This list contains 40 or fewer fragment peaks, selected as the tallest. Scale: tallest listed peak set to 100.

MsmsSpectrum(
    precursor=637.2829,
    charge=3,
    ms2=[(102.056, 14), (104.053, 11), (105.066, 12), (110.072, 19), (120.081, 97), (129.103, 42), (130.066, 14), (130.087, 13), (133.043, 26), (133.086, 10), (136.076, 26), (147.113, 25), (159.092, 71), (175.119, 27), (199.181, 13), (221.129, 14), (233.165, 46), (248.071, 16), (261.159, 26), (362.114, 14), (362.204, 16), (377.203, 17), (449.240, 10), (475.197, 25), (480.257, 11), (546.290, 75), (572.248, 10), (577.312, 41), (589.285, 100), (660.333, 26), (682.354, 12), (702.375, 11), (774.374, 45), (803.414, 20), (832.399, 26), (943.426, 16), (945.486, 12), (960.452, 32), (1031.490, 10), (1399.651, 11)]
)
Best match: SC(cam)NLMC(cam)LAWNNPSTGGK, 99%
Theoretical neutral mass: 1908.8281 Da
Precursor error: -0.6 ppm
Residues whose order the peaks leave open: S1-C2, M5-L7
Marked peaks: 104.053 imm(M), 129.103 y1-H2O, 130.087 y1-NH3, 133.043 imm(C(cam)), 147.113 y1, 159.092 imm(W), 248.071 b2, 261.159 y3, 362.114 b3, 362.204 y4, 449.240 y5, 475.197 b4, 546.290 y6, 660.333 y7, 774.374 y8, 943.426 y9-NH3, 960.452 y9, 1031.490 y10

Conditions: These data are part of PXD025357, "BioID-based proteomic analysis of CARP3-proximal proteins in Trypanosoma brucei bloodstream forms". The sample derives from Trypanosoma brucei. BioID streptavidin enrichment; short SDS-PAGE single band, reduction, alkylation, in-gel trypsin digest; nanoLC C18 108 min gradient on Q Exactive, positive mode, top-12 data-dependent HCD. Protease for the digest: trypsin. Acquired on Q Exactive. The software merged each recognised isotope cluster into one peak at charge 1.